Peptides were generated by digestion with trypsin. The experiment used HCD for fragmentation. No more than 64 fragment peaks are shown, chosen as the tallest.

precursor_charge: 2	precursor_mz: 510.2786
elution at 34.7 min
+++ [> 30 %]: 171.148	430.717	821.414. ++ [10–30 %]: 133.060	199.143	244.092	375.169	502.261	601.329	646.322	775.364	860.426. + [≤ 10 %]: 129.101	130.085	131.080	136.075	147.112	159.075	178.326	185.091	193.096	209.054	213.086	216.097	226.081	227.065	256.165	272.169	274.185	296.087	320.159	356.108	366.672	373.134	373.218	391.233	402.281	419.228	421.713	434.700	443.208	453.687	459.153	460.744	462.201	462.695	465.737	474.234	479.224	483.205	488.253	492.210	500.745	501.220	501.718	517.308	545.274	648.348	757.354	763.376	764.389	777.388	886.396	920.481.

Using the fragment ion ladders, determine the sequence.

Charge 2+ and m/z 510.2786 put the neutral mass of the precursor at 1018.543 Da.

y ions, from the C-terminus, starting at water plus a proton (19.018):
y2 272.169: +253.151 = a gap that fits P + R (order open)
y3 373.218: +101.049 = T
y4 502.261: +129.043 = E
y5 601.329: +99.068 = V
y6 764.389: +163.060 = Y
y7 821.414: +57.025 = G
y8 920.481: +99.067 = V
MH+ minus the last y ion: 99.07 = V

With a proton (1.007) as the starting point, the b ladder from the N-terminus reads:
b2 199.143: +198.136 = a gap consistent with V + V
b3 256.165: +57.022 = G
b4 419.228: +163.063 = Y

That gives VVGYVET[gap 253.151]; these steps do not settle the rest.

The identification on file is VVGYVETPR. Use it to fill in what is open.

The gap of 253.151 is PR, calculated 253.154.
Whole peptide: calculated 1018.545 Da, measured 1018.543.

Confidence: 99%
Ions assigned: 821.41: y7, 171.15: a2, 601.33: y5, 199.14: b2, 502.26: y4, 764.39: y6, 920.48: y8, 256.17: b3, 391.23: a4, 373.22: y3, 136.08: Imm-Y, 419.23: b4, 320.16: internal VGY, 460.74: y8²⁺, 272.17: y2